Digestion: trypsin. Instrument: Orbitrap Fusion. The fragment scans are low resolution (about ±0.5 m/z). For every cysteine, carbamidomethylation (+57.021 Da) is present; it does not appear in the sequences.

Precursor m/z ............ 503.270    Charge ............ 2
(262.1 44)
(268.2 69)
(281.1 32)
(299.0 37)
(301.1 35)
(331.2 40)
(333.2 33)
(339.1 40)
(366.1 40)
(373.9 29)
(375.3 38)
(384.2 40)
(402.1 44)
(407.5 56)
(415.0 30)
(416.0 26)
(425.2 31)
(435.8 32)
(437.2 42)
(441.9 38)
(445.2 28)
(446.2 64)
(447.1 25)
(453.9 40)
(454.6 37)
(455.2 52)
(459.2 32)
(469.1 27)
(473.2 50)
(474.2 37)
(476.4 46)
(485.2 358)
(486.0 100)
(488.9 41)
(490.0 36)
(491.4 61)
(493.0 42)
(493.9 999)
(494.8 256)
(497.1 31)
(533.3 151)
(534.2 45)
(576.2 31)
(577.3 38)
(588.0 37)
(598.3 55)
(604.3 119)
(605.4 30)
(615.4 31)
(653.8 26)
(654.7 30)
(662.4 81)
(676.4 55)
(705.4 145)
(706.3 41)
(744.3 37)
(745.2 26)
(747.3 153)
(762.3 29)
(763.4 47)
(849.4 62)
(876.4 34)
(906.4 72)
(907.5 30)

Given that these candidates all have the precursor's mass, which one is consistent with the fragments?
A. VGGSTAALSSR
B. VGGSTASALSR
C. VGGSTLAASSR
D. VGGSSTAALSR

B

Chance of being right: 0.99
Peak labels:
mz,ion
262.1,y2
301.1,b4
375.3,y3
384.2,b5-H2O
446.2,y4
447.1,y4 13C
455.2,b6-H2O
473.2,b6
493.9,prec-H2O²⁺
533.3,y5
534.2,y5 13C
604.3,y6
605.4,y6 13C
705.4,y7
706.3,y7 13C
744.3,b9
849.4,y9
906.4,y10
907.5,y10 13C